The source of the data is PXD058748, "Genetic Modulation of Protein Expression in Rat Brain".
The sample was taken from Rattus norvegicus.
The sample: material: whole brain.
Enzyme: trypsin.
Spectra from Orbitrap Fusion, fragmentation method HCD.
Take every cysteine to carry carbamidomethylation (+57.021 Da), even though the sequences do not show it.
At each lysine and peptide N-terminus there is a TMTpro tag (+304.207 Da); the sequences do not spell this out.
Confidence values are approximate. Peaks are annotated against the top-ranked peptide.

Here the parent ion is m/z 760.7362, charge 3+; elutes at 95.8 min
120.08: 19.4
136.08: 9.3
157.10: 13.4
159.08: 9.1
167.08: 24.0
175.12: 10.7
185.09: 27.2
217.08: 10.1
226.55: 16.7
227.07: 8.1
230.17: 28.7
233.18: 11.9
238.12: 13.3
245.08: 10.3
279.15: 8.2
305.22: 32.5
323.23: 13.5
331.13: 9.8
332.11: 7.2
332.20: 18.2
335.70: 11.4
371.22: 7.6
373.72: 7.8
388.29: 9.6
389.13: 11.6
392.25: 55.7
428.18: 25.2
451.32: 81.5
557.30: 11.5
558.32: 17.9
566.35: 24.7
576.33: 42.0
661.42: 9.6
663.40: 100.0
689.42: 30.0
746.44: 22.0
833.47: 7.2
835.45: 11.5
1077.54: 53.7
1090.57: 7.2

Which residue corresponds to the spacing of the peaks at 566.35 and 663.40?
Delta = 97.05; match: proline (P) (residue mass 97.05).

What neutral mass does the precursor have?
Evaluating 3 × (m/z − 1.00728) gives 2279.187 Da.

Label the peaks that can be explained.
451.32 -> y1, 566.35 -> y2, 663.40 -> y3, 332.20 -> y3(2+), 835.45 -> y5, 1090.57 -> y8, 392.25 -> b1, 576.33 -> b3, 689.42 -> b4, 746.44 -> b5, 833.47 -> b6, 1077.54 -> b8, 558.32 -> b3-H2O, 661.42 -> a4, 157.10 -> internal PS-CO, 159.08 -> internal SA, 167.08 -> internal PS-H2O, 185.09 -> internal PS, 217.08 -> internal SE, 227.07 -> internal ED-H2O, 245.08 -> internal ED, 331.13 -> internal SAGD, 332.11 -> internal SED, 389.13 -> internal GSED, 428.18 -> internal PSAGD, 305.22 -> whole tag

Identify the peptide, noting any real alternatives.
SPSLGSEDLPSAGDPDK - almost certain, 99%

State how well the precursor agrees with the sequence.
Theoretical m/z = 760.7332, thus error = +3.9 ppm.